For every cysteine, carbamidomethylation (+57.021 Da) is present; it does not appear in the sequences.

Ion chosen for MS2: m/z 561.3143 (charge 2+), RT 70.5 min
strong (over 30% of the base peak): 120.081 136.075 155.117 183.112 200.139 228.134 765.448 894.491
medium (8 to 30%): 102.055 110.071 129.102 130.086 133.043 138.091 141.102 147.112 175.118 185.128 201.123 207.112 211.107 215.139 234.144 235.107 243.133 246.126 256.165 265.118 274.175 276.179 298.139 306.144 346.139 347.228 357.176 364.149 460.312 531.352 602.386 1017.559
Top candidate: NLEYAALLSK 99%
PTMs: none; Chemical formula: C51H84N12O16; Monoisotopic mass: 1120.6128 Da; Mass error: +1.1 ppm; Order taken from the database: N1-L2
Fragment matches: 102.055 (imm E); 129.102 (y1-18); 130.086 (y1-17); 136.075 (imm Y); 147.112 (y1); 183.112 (internal-LS-18); 185.128 (internal-AL); 200.139 (a2); 201.123 (internal-LS); 207.112 (internal-YA-28); 211.107 (b2-17); 215.139 (internal-LE-28); 228.134 (b2); 234.144 (y2); 235.107 (internal-YA); 243.133 (internal-LE); 256.165 (internal-AAL); 306.144 (internal-YAA); 346.139 (internal-EYA-18); 347.228 (y3); 357.176 (b3); 364.149 (internal-EYA); 460.312 (y4); 531.352 (y5); 602.386 (y6); 765.448 (y7); 894.491 (y8)

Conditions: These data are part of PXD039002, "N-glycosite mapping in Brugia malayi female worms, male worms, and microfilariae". The biological material was derived from Brugia malayi. Conditions of this sample: material: microfilariae; time: microfilariae; treatment: PNGase F deglycosylation in 18O water; extract: total tryptic peptides (no enrichment). The proteins were cleaved with trypsin. Tandem mass spectra were obtained on Q Exactive by means of HCD fragmentation.